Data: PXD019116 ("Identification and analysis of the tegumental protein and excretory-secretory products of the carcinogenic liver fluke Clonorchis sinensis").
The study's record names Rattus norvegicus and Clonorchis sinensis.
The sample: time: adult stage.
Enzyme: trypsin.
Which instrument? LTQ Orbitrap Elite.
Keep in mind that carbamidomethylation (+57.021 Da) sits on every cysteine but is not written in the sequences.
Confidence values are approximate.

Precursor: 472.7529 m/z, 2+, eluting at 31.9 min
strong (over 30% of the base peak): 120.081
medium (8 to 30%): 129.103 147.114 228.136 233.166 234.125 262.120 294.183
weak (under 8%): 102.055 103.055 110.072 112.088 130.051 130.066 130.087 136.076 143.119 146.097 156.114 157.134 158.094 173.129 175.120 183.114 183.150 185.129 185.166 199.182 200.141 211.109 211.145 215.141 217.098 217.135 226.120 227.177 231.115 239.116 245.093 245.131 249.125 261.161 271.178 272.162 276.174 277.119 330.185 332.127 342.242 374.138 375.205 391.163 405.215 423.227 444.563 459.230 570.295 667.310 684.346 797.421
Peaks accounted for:
ion	m/z
immonium F	120.081
y1-H2O	129.103
a2	233.166
int NF-CO	234.125
y2	294.183
y1	147.114
int NF	262.120
int LN	228.136
y1-NH3	130.087
int NFE	391.163
y3-H2O	405.215
int FE	277.119
int FE-CO	249.125
immonium E	102.055
y2-H2O	276.174
y5	684.346
b2	261.161
y3	423.227
b3	375.205
y4	570.295
int LN-CO	200.141
y5-NH3	667.310
y6	797.421
Interpretation: FLNFEFK 99%
Formula: C48H65N9O11
Mass error: +11.5 ppm
Matched intensity: 72%
Bonds covered: 6 of 6
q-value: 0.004
From protein: Voltage-dependent anion channel protein 2 (CLF_102045, H2KPI5)
Taxon: Clonorchis sinensis
Precursor neutral mass: 943.491 Da
Specificity: one end was not made by the enzyme